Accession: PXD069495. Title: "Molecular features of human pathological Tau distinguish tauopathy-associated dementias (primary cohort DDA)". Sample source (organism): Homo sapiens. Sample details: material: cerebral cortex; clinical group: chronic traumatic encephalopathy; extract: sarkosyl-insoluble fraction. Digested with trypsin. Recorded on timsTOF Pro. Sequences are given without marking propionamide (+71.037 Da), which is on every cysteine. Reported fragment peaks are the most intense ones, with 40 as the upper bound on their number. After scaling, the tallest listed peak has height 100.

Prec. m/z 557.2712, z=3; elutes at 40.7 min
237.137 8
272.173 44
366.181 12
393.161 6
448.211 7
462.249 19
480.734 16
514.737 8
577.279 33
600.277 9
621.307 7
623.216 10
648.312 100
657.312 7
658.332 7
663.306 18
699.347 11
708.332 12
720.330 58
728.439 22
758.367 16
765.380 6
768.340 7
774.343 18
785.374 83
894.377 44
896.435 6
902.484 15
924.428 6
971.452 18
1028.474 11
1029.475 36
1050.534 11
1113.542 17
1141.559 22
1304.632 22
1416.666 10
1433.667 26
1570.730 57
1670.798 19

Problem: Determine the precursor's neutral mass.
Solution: 1668.792 Da, obtained as 3 × (m/z − 1.00728).

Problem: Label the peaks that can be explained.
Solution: 648.312: y5, 785.374: y6, 1570.730: y12, 577.279: y4, 1433.667: y11, 1304.632: y10, 1141.559: y9, 462.249: y3, 971.452: y7, 708.332: y11-H2O(2+), 366.181: b3, 1028.474: y8, 699.347: b6, 514.737: y8(2+), 237.137: b2, 768.340: y6-NH3

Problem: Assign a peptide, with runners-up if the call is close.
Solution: VHEYLGWHADCIR (confidence 99%)